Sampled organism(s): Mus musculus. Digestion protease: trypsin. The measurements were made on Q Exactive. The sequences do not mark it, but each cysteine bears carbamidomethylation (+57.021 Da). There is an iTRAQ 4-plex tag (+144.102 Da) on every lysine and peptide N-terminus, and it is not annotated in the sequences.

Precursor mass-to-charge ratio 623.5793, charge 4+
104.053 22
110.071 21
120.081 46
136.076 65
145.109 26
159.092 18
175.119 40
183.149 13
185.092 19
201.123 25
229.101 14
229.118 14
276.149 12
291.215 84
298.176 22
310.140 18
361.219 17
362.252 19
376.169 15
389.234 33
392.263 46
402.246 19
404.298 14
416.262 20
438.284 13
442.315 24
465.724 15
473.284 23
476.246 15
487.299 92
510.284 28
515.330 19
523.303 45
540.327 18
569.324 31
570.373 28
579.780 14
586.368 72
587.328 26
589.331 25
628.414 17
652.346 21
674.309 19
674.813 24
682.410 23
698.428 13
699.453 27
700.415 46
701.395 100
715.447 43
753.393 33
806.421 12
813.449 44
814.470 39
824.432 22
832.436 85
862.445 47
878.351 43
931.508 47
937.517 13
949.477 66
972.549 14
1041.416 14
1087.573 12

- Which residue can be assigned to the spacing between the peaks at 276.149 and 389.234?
  A gap of 113.085 fits leucine or isoleucine (L/I), residue mass 113.084.

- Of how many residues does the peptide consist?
  22 residues.

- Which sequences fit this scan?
  #1 MLPTIIADNAGYDSADLVAQLR (very strong)

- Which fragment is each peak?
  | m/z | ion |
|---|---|
| 175.119 | y1 |
| 416.262 | y3 |
| 487.299 | y4 |
| 586.368 | y5 |
| 699.453 | y6 |
| 814.470 | y7 |
| 972.549 | y9 |
| 1087.573 | y10 |
| 276.149 | b1 |
| 389.234 | b2 |
| 587.328 | b4 |
| 700.415 | b5 |
| 569.324 | b4-H2O |
| 682.410 | b5-H2O |
| 104.053 | M immonium |
| 136.076 | Y immonium |
| 145.109 | tag ion |

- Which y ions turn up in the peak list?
  y1, y3, y4, y5, y6, y7, y9 and y10.